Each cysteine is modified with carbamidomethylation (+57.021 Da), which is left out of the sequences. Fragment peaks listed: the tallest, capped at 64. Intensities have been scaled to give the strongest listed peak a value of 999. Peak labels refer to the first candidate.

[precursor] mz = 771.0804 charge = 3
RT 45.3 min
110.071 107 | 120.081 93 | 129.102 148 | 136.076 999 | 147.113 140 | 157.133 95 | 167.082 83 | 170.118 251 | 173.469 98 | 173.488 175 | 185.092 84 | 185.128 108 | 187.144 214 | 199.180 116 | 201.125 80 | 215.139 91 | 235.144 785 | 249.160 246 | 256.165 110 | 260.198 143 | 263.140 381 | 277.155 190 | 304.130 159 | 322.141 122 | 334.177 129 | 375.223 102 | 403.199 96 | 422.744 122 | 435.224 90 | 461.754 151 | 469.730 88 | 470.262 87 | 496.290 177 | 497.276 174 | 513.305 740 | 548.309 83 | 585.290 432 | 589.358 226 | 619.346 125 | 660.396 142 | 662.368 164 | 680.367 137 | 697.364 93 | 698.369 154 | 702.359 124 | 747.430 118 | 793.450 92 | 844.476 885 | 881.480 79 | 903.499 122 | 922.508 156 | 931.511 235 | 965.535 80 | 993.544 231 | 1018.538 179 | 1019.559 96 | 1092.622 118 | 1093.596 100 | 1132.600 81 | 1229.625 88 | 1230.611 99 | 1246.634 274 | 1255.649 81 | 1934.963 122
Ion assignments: 147.113 is y1, 260.198 is y2, 375.223 is y3, 589.358 is y4, 660.396 is y5, 747.430 is y6, 844.476 is y7, 422.744 is y7^2+, 931.511 is y8, 1018.538 is y9, 1132.600 is y10, 1246.634 is y12, 680.367 is y13^2+, 263.140 is b2, 334.177 is b3, 697.364 is b6, 881.480 is b8, 129.102 is y1-H2O, 403.199 is b4-H2O, 235.144 is a2, 157.133 is int. LA-CO, 167.082 is int. SP-H2O, 185.092 is int. SP, 185.128 is int. LA, 249.160 is int. YL-CO, 256.165 is int. LAA, 277.155 is int. YL, 304.130 is int. ASY-H2O, 322.141 is int. ASY, 435.224 is int. ASYL, 470.262 is int. PSAK(+86.04), 585.290 is int. PSAK(+86.04)D, 136.076 is Y immonium
Match: YVASYLLAALGGNSSPSAK(+86.04)DIK (90%)
Mods: hydroxyisobutyrylation on K19
Molecular formula: C104H167N25O34
Explained intensity: 61%
Backbone bonds with an ion: 16 of 21
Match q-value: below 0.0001
Precursor neutral mass: 2310.219 Da
Stretches of unproven order: Y1-V2, S4-L6, L7-A8

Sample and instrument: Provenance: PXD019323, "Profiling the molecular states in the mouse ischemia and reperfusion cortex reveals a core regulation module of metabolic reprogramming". Species: Mus musculus. Brain tissue lysed in 8 M urea, reduced, alkylated, trypsin digested; lactylpeptides enriched with pan anti-lactyllysine antibody beads; nanoLC (EASY-nLC 1000, 15 cm C18) on Q Exactive Plus, DDA top 12. The sample was digested using trypsin. Instrument: Q Exactive Plus (fragmentation by HCD).